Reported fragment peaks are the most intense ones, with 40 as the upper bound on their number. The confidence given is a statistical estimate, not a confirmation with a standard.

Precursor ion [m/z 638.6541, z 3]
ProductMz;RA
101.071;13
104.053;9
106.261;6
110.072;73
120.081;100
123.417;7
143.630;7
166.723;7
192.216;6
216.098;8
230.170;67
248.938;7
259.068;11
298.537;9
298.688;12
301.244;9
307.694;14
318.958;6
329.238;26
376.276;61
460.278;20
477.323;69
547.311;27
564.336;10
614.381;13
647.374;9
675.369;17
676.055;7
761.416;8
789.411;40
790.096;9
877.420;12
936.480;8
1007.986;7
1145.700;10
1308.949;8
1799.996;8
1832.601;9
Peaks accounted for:
* 376.28 = y(1)
* 477.32 = y(2)
* 614.38 = y(3)
* 307.69 = y(3)(2+)
* 877.42 = y(5)
* 329.24 = b(1)
* 460.28 = b(2)
* 547.31 = b(3)
* 675.37 = b(4)
* 789.41 = b(5)
* 936.48 = b(6)
* 298.69 = y(3)-H2O(2+)
* 301.24 = a(1)
* 647.37 = a(4)
* 761.42 = a(5)
* 216.10 = internal-SQ
* 101.07 = imm Q
* 104.05 = imm M
* 110.07 = imm H
* 120.08 = imm F
* 230.17 = whole tag
Proposed sequence: [TMT6plex]-VMSQNFTNC[Methylthio]HTK[TMT6plex] [almost certain]
Precursor error: +2.2 ppm
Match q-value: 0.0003
Precursor neutral mass: 1912.940 Da
Stretches of unproven order: N8-C9

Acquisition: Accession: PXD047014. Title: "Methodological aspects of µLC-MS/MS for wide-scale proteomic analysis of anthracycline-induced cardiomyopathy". Species: Oryctolagus cuniculus. Conditions of this sample: strain: New Zealand White; material: left ventricular myocardium; tmt channels: daunorubicin-treated and saline control, 3 animals each. Protein digestion was performed with trypsin. Run on Q Exactive, fragmented with HCD.